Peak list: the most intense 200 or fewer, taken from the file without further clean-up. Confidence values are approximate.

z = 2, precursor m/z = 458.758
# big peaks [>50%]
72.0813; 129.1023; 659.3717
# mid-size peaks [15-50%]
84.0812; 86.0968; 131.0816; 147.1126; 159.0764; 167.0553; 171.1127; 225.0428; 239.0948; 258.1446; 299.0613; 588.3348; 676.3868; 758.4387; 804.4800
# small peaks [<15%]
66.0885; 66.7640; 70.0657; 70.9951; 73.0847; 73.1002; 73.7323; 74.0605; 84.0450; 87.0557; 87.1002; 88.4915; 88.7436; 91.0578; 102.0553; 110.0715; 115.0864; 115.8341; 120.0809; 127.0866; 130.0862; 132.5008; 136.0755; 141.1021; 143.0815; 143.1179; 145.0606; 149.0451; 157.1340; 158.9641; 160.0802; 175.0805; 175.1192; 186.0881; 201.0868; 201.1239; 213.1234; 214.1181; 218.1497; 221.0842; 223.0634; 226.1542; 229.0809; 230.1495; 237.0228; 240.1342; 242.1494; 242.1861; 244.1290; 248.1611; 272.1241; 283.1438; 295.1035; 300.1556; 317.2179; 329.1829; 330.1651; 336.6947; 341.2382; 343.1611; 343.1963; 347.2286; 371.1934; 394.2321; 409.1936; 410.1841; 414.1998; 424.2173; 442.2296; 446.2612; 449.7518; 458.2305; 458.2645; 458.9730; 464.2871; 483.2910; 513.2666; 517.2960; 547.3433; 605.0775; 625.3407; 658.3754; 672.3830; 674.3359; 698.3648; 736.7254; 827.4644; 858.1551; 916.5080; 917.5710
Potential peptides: {"SAVAAAEVAK": 0.99}
Modified residues: none
Molecular formula: C39H69N11O14
Monoisotopic mass: 915.5025 Da
Matched intensity: 62%
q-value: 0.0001
Species: Nitrososphaera viennensis
Observed mass: 915.501 Da
Order not fixed by the main ion series: S1-A2
Assignments: y1 at 147.1126; y2 at 218.1497; y3 at 317.2179; y4 at 446.2612; y5 at 517.2960; y6 at 588.3348; y7 at 659.3717; y8 at 758.4387; b2 at 159.0764; b3 at 258.1446; b4 at 329.1829; y1-H2O at 129.1023; y1-NH3 at 130.0862; y2-NH3 at 201.1239; b3-H2O at 240.1342; a2 at 131.0816; a3 at 230.1495; prec-H2O++ at 449.7518; prec at 916.5080; AA-CO internal at 115.0864; AA internal at 143.0815; AV-CO internal at 143.1179; AV internal at 171.1127; AE internal at 201.0868; AAA internal at 214.1181; AVA internal at 242.1494; AAE internal at 272.1241; AEV internal at 300.1556; AAAE internal at 343.1611; AAEV internal at 371.1934; immonium V at 72.0813; immonium E-H2O at 84.0450; immonium K-NH3 at 84.0812; immonium E at 102.0553; immonium V isotope at 73.0847; b2 isotope at 160.0802

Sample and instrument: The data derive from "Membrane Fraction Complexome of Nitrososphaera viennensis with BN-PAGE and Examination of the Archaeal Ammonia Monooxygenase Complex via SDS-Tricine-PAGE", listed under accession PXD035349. organism=Nitrososphaera viennensis EN76. Enzymatic digestion was performed using trypsin. Mass spectrometer: Q Exactive HF. Where isotope peaks gave a fragment's charge, it was converted to its singly charged m/z.